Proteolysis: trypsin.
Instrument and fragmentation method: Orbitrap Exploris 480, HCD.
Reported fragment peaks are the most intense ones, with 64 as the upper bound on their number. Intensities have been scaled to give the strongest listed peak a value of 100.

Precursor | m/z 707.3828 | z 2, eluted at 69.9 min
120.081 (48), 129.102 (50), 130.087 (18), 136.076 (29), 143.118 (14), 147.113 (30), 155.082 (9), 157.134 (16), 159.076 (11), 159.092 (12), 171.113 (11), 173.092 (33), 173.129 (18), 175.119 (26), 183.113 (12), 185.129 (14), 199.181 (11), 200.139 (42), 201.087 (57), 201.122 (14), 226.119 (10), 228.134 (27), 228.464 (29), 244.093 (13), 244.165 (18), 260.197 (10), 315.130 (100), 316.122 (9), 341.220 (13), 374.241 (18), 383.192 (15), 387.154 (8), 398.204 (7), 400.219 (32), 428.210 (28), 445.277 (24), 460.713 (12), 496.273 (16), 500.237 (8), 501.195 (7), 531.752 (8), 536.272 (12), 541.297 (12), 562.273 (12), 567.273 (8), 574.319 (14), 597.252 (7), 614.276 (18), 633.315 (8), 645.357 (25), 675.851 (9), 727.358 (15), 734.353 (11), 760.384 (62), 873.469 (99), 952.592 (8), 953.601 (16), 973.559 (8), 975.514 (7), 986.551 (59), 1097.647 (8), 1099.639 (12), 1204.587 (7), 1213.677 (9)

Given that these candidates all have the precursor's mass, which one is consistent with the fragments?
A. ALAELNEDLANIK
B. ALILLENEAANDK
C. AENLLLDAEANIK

C - AENLLLDAEANIK.

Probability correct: 99%
Fragment matches: y1-18 (129.10), y1-17 (130.09), y1 (147.11), a2 (173.09), int(NL-28) (200.14), b2 (201.09), int(NL) (228.13), int(EN) (244.09), y2 (260.20), b3 (315.13), int(NLL) (341.22), y3 (374.24), int(DAEA) (387.15), a4 (400.22), b4 (428.21), y4 (445.28), b5 (541.30), y5 (574.32), y6 (645.36), y7 (760.38), y8 (873.47), y9 (986.55), y10 (1099.64), y11 (1213.68)